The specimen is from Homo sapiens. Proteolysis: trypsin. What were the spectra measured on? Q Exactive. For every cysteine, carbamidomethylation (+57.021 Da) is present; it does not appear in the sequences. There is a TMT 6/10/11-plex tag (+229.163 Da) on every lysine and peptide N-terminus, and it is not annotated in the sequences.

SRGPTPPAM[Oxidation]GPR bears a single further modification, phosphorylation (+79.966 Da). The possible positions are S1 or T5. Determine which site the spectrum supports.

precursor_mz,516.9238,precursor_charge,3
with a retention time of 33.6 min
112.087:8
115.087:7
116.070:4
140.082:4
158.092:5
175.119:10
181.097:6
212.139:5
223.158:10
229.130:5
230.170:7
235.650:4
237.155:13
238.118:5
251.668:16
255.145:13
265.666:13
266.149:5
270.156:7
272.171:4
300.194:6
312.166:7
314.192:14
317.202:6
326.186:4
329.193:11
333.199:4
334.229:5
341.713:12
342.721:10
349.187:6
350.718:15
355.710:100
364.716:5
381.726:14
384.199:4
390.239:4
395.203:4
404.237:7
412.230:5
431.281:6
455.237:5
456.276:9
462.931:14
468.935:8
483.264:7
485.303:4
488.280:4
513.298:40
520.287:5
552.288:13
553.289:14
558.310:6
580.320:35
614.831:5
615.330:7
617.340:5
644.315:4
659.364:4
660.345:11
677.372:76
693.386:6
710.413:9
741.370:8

Site assignment: T5 (SRGPT[Phospho]PPAM[Oxidation]GPR). Agreement with b2(2+) at 237.155, b3(2+) at 265.666 and b4(2+) at 314.192 is found for T5 but not for S1.

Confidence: confident, 99%
Assigned peaks:
immonium R-NH3 112.087
y1-NH3 158.092
y1 175.119
cleaved tag 230.170
b2(2+) 237.155
y2-NH3 255.145
b3(2+) 265.666
int. PPA 266.149
y2 272.171
y3-NH3 312.166
b4(2+) 314.192
b1 317.202
y3 329.193
b5-H3PO4(2+) 355.710
b6-H3PO4(2+) 404.237
y4-CH4SO 412.230
b2-NH3 456.276
y5-CH4SO 483.264
b8-H3PO4(2+) 488.280
b3-NH3 513.298
y6-CH4SO 580.320
y6 644.315
y7-CH4SO 677.372
b5-H3PO4 710.413
y7 741.370